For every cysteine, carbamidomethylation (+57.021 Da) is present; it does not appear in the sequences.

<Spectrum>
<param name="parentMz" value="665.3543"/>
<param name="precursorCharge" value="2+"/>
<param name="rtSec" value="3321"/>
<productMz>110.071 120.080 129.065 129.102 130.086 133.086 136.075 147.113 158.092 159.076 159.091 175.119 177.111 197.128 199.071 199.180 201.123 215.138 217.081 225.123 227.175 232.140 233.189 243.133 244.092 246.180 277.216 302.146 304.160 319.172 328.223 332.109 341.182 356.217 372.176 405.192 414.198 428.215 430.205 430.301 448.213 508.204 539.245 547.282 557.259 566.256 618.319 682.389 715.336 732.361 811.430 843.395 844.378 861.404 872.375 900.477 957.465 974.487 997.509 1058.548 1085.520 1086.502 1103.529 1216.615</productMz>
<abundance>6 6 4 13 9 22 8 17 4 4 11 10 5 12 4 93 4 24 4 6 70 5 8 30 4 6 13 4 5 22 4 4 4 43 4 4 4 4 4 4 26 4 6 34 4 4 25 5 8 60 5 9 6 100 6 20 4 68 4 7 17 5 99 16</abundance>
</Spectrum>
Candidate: LLEIENAVESGR (confidence 99%)
Molecular formula: C56H96N16O21; Precursor mass error: +0.3 ppm; Share of listed intensity explained: 78%; Neutral mass: 1328.694 Da; Stretches of unproven order: none
Marked peaks: 175.12 (y1) | 232.14 (y2) | 319.17 (y3) | 448.21 (y4) | 547.28 (y5) | 618.32 (y6) | 732.36 (y7) | 861.40 (y8) | 974.49 (y9) | 1103.53 (y10) | 1216.62 (y11) | 227.18 (b2) | 356.22 (b3) | 158.09 (y1-NH3) | 302.15 (y3-NH3) | 430.21 (y4-H2O) | 715.34 (y7-NH3) | 843.40 (y8-H2O) | 844.38 (y8-NH3) | 957.47 (y9-NH3) | 1085.52 (y10-H2O) | 1086.50 (y10-NH3) | 199.18 (a2) | 328.22 (a3) | 199.07 (internal-ES-H2O) | 215.14 (internal-LE-CO) | 217.08 (internal-ES) | 225.12 (internal-LE-H2O) | 243.13 (internal-LE) | 244.09 (internal-EN) | 372.18 (internal-EIE) | 414.20 (internal-ENAV) | 428.22 (internal-IENA)

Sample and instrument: Biological source: Homo sapiens. Fragmentation was done with HCD.